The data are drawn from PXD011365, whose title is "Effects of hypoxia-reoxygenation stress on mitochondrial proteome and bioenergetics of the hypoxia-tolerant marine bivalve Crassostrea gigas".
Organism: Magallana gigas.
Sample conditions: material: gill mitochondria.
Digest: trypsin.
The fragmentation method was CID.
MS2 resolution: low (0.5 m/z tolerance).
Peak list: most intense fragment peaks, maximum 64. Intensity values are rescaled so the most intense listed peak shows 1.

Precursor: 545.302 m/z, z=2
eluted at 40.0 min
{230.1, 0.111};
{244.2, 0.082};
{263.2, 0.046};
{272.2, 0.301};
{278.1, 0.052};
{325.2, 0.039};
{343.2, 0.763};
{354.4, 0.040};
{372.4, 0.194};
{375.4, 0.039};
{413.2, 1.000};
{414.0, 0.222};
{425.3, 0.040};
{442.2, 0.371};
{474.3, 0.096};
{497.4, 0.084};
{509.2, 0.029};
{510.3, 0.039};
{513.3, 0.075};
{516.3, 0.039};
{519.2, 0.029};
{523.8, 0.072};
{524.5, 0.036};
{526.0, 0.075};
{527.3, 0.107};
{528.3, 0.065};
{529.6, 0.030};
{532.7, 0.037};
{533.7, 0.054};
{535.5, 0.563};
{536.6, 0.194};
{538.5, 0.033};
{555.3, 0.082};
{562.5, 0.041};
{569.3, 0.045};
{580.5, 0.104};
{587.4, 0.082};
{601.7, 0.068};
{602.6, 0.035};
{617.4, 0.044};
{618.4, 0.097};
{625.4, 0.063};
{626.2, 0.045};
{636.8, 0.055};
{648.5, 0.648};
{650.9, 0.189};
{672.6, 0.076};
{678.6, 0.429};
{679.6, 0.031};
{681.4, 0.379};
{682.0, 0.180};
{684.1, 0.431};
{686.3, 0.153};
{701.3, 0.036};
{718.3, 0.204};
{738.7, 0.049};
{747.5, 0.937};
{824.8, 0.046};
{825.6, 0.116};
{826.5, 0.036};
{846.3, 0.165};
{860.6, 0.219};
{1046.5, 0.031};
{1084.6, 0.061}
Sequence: NDIVLYQPK, probability 0.99
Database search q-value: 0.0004
Neutral mass: 1088.589 Da
Order not shown by the fragments: N1-D2, P8-K9
Explained peaks:
y2	244.2
y3	372.4
y4	535.5
y5	648.5
y6	747.5
y7	860.6
b2	230.1
b3	343.2
b4	442.2
b5	555.3
b6	718.3
b7	846.3
y3-H2O	354.4
b3-H2O	325.2
b4-NH3	425.3
b6-NH3	701.3
a5	527.3